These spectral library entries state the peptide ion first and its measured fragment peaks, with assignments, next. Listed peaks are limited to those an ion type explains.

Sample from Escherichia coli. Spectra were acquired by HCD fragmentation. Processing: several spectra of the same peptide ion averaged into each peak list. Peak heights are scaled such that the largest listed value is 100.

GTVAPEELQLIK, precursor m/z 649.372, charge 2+
1. 101.071  11 = Q immonium
2. 129.102  26 = y1-H2O
3. 130.086  12 = y1-NH3
4. 131.082  6 = a2
5. 141.066  9 = b2-H2O
6. 141.102  6 = int AP-CO
7. 143.118  15 = int VA-CO
8. 147.113  24 = y1
9. 159.077  12 = b2
10. 169.097  5 = int AP
11. 171.113  10 = int VA
12. 173.128  10 = int TV-CO
13. 199.108  8 = int PE-CO
14. 201.123  15 = int TV
15. 227.102  12 = int PE
16. 240.134  100 = b3-H2O
17. 258.145  32 = b3
18. 260.197  6 = y2
19. 301.187  7 = a4
20. 311.171  5 = b4-H2O
21. 329.182  10 = b4
22. 356.145  16 = int PEE
23. 371.193  3 = int ELQ
24. 373.281  5 = y3
25. 469.230  11 = int PEEL
26. 485.284  23 = y8^2+
27. 501.340  6 = y4
28. 597.287  15 = int PEELQ
29. 614.423  6 = y5
30. 710.372  20 = int PEELQL
31. 743.467  9 = y6
32. 872.512  9 = y7
33. 969.562  61 = y8
34. 1040.600  15 = y9
Conf.: very strong, 99%

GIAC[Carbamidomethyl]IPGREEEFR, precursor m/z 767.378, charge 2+
1. 120.081  51 = F immonium
2. 133.043  33 = C(cam) immonium
3. 143.118  18 = a2
4. 171.112  31 = b2
5. 175.120  54 = y1
6. 242.150  15 = b3
7. 322.187  100 = y2
8. 402.182  16 = b4
9. 451.231  18 = y3
10. 510.250  15 = y8^2+
11. 758.361  17 = prec-H2O^2+
12. 758.876  20 = prec-NH3^2+
13. 1002.466  67 = y8-NH3
14. 1019.480  15 = y8
15. 1083.532  15 = b10
16. 1184.566  16 = a11
17. 1212.575  61 = b11
18. 1213.563  31 = b11 iso1
19. 1275.582  14 = y10-NH3
Conf.: very strong, 99%

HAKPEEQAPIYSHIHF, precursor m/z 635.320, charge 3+
1. 120.081  92 = F immonium
2. 136.076  72 = Y immonium
3. 169.097  35 = b3^2+
4. 181.109  19 = a2
5. 209.104  95 = b2
6. 282.179  32 = int API
7. 303.145  100 = y2
8. 337.197  17 = b3
9. 356.143  22 = int PEE
10. 388.159  32 = int YSH
11. 437.710  18 = b8-NH3^2+
12. 507.261  34 = y8^2+
13. 507.756  16 = y8^2+ iso1
14. 553.288  17 = y4
15. 598.302  43 = y10-NH3^2+
16. 640.314  33 = y5
17. 674.327  27 = b6-H2O
18. 711.383  53 = int PIYSHI
19. 803.383  62 = y6
20. 891.428  27 = b8
21. 916.449  25 = y7
22. 1013.515  70 = y8
23. 1014.502  39 = y8 iso1
Conf.: very strong, 99%

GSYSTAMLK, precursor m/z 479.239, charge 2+
1. 129.102  17 = y1-H2O
2. 130.087  11 = y1-NH3
3. 136.076  100 = Y immonium
4. 145.061  7 = b2
5. 146.061  2 = b2 iso1
6. 147.113  17 = y1
7. 155.082  2 = int TA-H2O
8. 173.092  2 = int TA
9. 175.088  1 = int AM-CO
10. 203.085  3 = int AM
11. 242.114  6 = int STA-H2O
12. 242.186  2 = y2-H2O
13. 260.125  8 = int STA
14. 260.197  14 = y2
15. 290.113  5 = b3-H2O
16. 304.133  5 = int TAM
17. 391.167  6 = int STAM
18. 391.237  8 = y3
19. 423.189  2 = int YSTA
20. 462.275  8 = y4
21. 563.322  14 = y5
22. 632.346  3 = y6-H2O
23. 650.355  35 = y6
24. 795.406  2 = y7-H2O
25. 813.416  10 = y7
Conf.: very strong, 99%